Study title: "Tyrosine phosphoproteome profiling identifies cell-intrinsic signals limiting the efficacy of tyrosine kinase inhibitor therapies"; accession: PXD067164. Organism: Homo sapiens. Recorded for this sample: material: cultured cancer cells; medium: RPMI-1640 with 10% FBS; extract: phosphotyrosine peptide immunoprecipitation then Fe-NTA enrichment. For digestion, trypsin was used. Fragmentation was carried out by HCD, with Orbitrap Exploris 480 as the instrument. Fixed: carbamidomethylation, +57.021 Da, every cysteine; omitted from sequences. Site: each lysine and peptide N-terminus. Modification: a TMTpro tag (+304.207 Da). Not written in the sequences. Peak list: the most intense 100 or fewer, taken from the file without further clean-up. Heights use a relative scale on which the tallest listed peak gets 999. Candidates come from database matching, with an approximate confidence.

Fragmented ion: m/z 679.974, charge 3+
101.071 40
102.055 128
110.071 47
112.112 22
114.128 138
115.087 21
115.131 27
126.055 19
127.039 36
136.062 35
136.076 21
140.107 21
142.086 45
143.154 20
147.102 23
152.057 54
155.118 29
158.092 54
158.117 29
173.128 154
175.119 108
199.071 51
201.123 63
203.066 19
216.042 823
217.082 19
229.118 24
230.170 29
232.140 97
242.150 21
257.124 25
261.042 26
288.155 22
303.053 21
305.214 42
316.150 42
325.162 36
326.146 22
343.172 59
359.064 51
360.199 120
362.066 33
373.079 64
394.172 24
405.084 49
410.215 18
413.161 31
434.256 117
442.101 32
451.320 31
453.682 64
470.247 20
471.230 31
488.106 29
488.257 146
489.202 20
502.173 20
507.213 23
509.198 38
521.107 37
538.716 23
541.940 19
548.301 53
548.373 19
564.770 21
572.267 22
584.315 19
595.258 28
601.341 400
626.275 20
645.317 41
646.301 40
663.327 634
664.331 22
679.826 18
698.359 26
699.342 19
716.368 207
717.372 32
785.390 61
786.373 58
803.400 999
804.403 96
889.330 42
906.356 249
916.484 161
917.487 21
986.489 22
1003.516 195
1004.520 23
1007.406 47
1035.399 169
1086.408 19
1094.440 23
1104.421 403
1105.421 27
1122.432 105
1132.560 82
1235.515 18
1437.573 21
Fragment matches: 101.071 Q immonium, 102.055 E immonium, 136.076 Y immonium, 158.092 y1-NH3, 173.128 int. SI-CO, 175.119 y1, 199.071 int. ES-H2O, 201.123 int. SI, 203.066 int. SD, 216.042 Y(ph) immonium, 217.082 int. ES, 229.118 int. DL, 232.140 y2, 242.150 int. LQ, 257.124 int. QQ, 288.155 int. SIS, 305.214 tag ion, 316.150 int. ISD, 343.172 y3-NH3, 359.064 int. DY[Phospho], 360.199 y3, 373.079 int. Y[Phospho]E, 434.256 b1, 470.247 y4-H2O, 471.230 y4-NH3, 488.106 int. DY[Phospho]E, 488.257 y4, 548.301 b2, 584.315 y5-NH3, 601.341 y5, 645.317 b3-H2O, 646.301 b3-NH3, 663.327 b3, 664.331 b3 13C, 698.359 y6-H2O, 699.342 y6-NH3, 716.368 y6, 717.372 y6 13C, 785.390 y7-H2O, 786.373 y7-NH3, 803.400 y7, 804.403 y7 13C, 889.330 b4-NH3, 906.356 b4, 916.484 y8, 917.487 y8 13C, 986.489 y9-NH3, 1003.516 y9, 1004.520 y9 13C, 1007.406 a5, 1035.399 b5, 1094.440 a6, 1104.421 b6-H2O, 1105.421 b6-H2O 13C, 1122.432 b6, 1132.560 y10, 1235.515 b7, 1437.573 b9
Assignment: ENDY[Phospho]ESISDLQQGR - near certain
Modified residues: phosphorylation on Y4 | Formula: C75[13C]7H130N21[15N]2O35P | Bonds covered: 13 of 13 | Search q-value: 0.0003 | Species: Homo sapiens | Neutral mass: 2036.900 Da | Order not fixed by the main ion series: none